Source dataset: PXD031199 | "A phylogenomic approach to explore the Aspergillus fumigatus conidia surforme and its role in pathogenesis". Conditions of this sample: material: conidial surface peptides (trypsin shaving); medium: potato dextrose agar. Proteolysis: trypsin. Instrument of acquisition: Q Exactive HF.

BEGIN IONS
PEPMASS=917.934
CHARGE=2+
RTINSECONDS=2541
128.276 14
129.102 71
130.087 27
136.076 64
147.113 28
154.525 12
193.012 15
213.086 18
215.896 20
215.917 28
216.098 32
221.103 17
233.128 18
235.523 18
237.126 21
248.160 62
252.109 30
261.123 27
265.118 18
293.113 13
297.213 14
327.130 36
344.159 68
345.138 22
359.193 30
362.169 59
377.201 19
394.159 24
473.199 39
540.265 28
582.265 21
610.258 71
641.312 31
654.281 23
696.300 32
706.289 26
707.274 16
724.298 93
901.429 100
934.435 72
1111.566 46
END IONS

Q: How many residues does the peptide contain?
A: It has 15 residues.

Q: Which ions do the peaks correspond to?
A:
147.113 → y1
248.160 → y2
377.201 → y3
540.265 → y4
641.312 → y5
901.429 → y7
1111.566 → y9
345.138 → b3
473.199 → b4
610.258 → b5
724.298 → b6
934.435 → b8
129.102 → y1-H2O
130.087 → y1-NH3
359.193 → y3-H2O
213.086 → b2-H2O
327.130 → b3-H2O
706.289 → b6-H2O
707.274 → b6-NH3
582.265 → a5
696.300 → a6
216.098 → internal TN
233.128 → internal PY-CO
252.109 → internal HN
261.123 → internal PY
265.118 → internal YT
293.113 → internal YE
344.159 → internal PYT-H2O
362.169 → internal PYT
394.159 → internal TYE
136.076 → immonium Y

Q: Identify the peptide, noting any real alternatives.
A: [Acetyl]-STNQHNPLPYTYETK, 0.99

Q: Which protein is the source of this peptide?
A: FMN dependent dehydrogenase, putative (AFUA_1G00500, Q4WL18, Aspergillus fumigatus), residues 2 to 16.

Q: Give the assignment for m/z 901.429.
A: m/z 901.429 is due to y7, that is, the last 7 residues (PYTYETK), charge 1+.